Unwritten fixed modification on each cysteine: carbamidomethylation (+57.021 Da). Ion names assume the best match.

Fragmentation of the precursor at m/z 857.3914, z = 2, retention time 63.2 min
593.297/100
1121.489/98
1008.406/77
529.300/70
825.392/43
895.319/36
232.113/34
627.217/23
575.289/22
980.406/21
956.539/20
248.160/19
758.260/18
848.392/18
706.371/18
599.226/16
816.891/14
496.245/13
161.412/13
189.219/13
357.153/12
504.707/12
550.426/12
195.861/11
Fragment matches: y2 +TK 248.16, y4 +TM[+15.9949] 496.25, y5 +P 593.30, b5 627.22, b6 +M 758.26, b7 +H 895.32, b8 +L 1008.41, b8^2 504.71, b9 +I 1121.49, y5-CH4SO 529.30, y5-H2O 575.29, a2 232.11, a5 599.23, a8 980.41, precursor-CH4SO^2 825.39, precursor-H2O^2 848.39
ID: CVDDHMHLIPTM[+15.9949]TK (very strong)
Modifications: oxidation on M12; Elemental formula: C71H116N20O23S3; Calculated mass: 1712.7684 Da; Share of listed intensity explained: 85%; Cleavages seen: 7 of 13; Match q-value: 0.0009; Protein: Protein FAM136A (FAM136A, Q96C01); Taxon: Homo sapiens; Observed mass: 1712.768 Da; Order taken from the database: C1-H5, T11-M12, T13-K14

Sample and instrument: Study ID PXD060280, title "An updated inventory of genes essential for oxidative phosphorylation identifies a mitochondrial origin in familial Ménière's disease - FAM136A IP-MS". Sample organism: Homo sapiens. Protease used: trypsin. Acquired on Orbitrap Exploris 480 with HCD.